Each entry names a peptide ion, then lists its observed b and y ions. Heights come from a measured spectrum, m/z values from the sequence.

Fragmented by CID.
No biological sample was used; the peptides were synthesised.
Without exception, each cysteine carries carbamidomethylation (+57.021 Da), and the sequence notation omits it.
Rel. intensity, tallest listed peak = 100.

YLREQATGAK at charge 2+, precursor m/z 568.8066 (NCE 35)
990.500 = 100 <b9>
973.543 = 12 <y9>
919.463 = 41 <b8>
862.442 = 28 <b7>
860.458 = 17 <y8>
761.394 = 28 <b6>
704.357 = 30 <y7>
690.357 = 23 <b5>
575.315 = 2 <y6>
562.298 = 26 <b4>
487.275 = 24 <y9^2+>
460.235 = 14 <b8^2+>
447.256 = 27 <y5>
433.256 = 19 <b3>
430.733 = 19 <y8^2+>
376.219 = 23 <y4>
277.155 = 7 <b2>
275.171 = 29 <y3>
218.150 = 1 <y2>

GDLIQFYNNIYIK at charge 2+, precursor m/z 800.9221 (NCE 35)
1454.731 = 36 <b12>
1341.647 = 13 <b11>
1315.704 = 5 <y10>
1202.620 = 95 <y9>
1178.584 = 45 <b10>
1074.562 = 100 <y8>
1065.500 = 5 <b9>
951.457 = 8 <b8>
927.493 = 79 <y7>
837.414 = 17 <b7>
772.411 = 1 <y12^2+>
764.430 = 38 <y6>
714.898 = 9 <y11^2+>
674.351 = 30 <b6>
658.356 = 20 <y10^2+>
650.387 = 17 <y5>
601.814 = 14 <y9^2+>
536.344 = 12 <y4>
527.282 = 16 <b5>
464.250 = 2 <y7^2+>
423.260 = 46 <y3>
399.224 = 19 <b4>
286.140 = 17 <b3>
260.197 = 6 <y2>

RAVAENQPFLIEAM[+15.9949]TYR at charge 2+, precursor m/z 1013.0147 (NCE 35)
1868.921 = 2 <y16>
1850.911 = 13 <b16>
1797.884 = 1 <y15>
1698.816 = 1 <y14>
1687.847 = 1 <b15>
1627.778 = 1 <y13>
1586.800 = 5 <b14>
1498.736 = 26 <y12>
1439.764 = 10 <b13>
1384.693 = 3 <y11>
1368.727 = 100 <b12>
1256.634 = 14 <y10>
1239.684 = 30 <b11>
1159.582 = 2 <y9>
1126.600 = 14 <b10>
934.964 = 3 <y16^2+>
899.446 = 9 <y15^2+>
899.429 = 9 <y7>
866.448 = 25 <b8>
844.427 = 1 <b15^2+>
814.393 = 5 <y13^2+>
786.345 = 7 <y6>
769.395 = 31 <b7>
720.386 = 7 <b13^2+>
684.867 = 11 <b12^2+>
657.302 = 28 <y5>
641.337 = 8 <b6>
628.821 = 4 <y10^2+>
620.346 = 3 <b11^2+>
586.265 = 1 <y4>
580.294 = 1 <y9^2+>
527.294 = 40 <b5>
439.230 = 6 <y3>
398.251 = 7 <b4>
338.182 = 5 <y2>
327.214 = 1 <b3>